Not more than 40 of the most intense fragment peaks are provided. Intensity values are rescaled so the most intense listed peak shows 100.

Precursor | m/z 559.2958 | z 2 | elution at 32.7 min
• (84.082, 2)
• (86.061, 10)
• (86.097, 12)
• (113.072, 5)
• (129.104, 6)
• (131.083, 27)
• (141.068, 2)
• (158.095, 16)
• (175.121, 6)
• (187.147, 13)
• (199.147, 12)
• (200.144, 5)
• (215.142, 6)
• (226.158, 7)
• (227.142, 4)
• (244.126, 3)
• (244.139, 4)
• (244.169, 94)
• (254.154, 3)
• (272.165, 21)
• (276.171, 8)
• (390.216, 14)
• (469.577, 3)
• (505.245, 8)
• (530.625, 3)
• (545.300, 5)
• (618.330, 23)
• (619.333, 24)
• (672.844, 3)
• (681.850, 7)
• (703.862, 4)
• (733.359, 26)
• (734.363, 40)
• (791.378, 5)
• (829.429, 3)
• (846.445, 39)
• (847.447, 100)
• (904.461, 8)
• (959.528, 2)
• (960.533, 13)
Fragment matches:
| m/z | ion |
|---|---|
| 175.121 | y1 |
| 276.171 | y2 |
| 390.216 | y3 |
| 505.245 | y4 |
| 618.330 | y5 |
| 733.359 | y6 |
| 846.445 | y7 |
| 959.528 | y8 |
| 272.165 | b2 |
| 158.095 | y1-NH3 |
| 254.154 | b2-H2O |
| 131.083 | a1 |
| 244.169 | a2 |
| 86.097 | L/I immonium |
Candidate peptides:
* [+57.0215]-TLLDIDNTR [0.80]
Precursor neutral mass: 1116.577 Da

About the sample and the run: The biological source of the sample is Mus musculus. Recorded for this sample: material: keratinocytes; genotype: Cre-inducible TurboID-MAP3K1 transgenic. The peptides come from proteins digested with trypsin. Which instrument and fragmentation? Orbitrap Eclipse and HCD.